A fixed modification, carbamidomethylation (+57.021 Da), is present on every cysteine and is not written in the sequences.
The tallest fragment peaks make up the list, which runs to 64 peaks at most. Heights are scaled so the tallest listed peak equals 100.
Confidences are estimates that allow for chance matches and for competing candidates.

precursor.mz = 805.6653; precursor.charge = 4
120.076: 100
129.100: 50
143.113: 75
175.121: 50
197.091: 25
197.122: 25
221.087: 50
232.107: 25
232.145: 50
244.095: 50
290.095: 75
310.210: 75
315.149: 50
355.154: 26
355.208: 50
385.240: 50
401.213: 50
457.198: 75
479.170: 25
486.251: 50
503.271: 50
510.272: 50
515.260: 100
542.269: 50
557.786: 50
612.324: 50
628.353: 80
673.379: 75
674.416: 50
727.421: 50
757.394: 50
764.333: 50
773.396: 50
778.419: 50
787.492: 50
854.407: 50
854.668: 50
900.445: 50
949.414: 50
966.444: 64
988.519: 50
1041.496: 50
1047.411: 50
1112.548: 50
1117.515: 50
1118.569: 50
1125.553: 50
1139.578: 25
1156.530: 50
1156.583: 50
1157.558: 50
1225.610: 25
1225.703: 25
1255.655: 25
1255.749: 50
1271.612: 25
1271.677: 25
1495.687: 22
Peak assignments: {"175.12": "y1 +R", "232.15": "y2 +G", "515.26": "y5 +PAD", "628.35": "y6 +I", "727.42": "y7 +V", "486.25": "b5", "1156.53": "b11", "355.21": "y7-H2O++", "1112.55": "y11-NH3", "1225.61": "y12-NH3"}
Match: DGTLVEVQANEIVPGDVLQLEDGTVIPADGR
How sure: 60%

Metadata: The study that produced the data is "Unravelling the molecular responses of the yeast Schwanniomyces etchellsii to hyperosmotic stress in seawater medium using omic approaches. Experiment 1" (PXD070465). Sample details: organism: Schwanniomyces etchellsii; strain: CECT 11406; material: yeast cells. Proteolytic enzyme: trypsin. The instrument was TripleTOF 6600+.